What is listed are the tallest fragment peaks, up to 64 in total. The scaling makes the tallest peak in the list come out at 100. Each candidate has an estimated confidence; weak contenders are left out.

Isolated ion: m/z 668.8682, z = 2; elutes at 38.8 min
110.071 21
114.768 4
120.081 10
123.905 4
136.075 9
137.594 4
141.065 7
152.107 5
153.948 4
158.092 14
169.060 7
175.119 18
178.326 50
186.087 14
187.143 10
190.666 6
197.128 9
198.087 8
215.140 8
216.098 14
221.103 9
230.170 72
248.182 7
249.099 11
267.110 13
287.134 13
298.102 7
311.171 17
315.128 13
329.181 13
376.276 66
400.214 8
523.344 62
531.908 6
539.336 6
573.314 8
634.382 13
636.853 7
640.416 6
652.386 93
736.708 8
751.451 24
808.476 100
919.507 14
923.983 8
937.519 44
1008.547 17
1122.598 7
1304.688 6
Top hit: LTNAEGVEFK(+229.16) (secure, 99%)
Modifications: a TMT 6/10/11-plex tag on K10
Calculated mass: 1335.7237 Da
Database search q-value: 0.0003
Source protein: Signal recognition particle subunit SRP72 (SRP72, O76094)
Residues: 288-297
Organism: Homo sapiens
Residues the ladder does not order: L1-T2
Fragment assignments:
110.071 21 ?
114.768 4 ?
120.081 10 F immonium
123.905 4 ?
136.075 9 ?
137.594 4 ?
141.065 7 ?
152.107 5 ?
153.948 4 ?
158.092 14 NA-CO internal
169.060 7 ?
175.119 18 ?
178.326 50 ?
186.087 14 NA internal
187.143 10 a2
190.666 6 ?
197.128 9 b2-H2O
198.087 8 TN-H2O internal
215.140 8 b2
216.098 14 TN internal
221.103 9 ?
230.170 72 whole tag
248.182 7 ?
249.099 11 ?
267.110 13 ?
287.134 13 TNA internal
298.102 7 ?
311.171 17 b3-H2O
315.128 13 NAE internal
329.181 13 b3
376.276 66 y1
400.214 8 ?
523.344 62 y2
531.908 6 ?
539.336 6 ?
573.314 8 ?
634.382 13 y3-H2O
636.853 7 ?
640.416 6 ?
652.386 93 y3
736.708 8 ?
751.451 24 y4
808.476 100 y5
919.507 14 y6-H2O
923.983 8 ?
937.519 44 y6
1008.547 17 y7
1122.598 7 y8
1304.688 6 ?

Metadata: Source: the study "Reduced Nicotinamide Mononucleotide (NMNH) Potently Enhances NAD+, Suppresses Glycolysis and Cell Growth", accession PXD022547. Sample origin: Homo sapiens. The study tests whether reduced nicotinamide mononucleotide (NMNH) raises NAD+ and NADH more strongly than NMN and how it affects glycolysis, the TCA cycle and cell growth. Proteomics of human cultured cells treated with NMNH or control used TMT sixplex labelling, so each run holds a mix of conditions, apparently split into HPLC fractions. Sample details: material: cultured cells. Digested with trypsin. These are HCD spectra acquired on Orbitrap Fusion Lumos.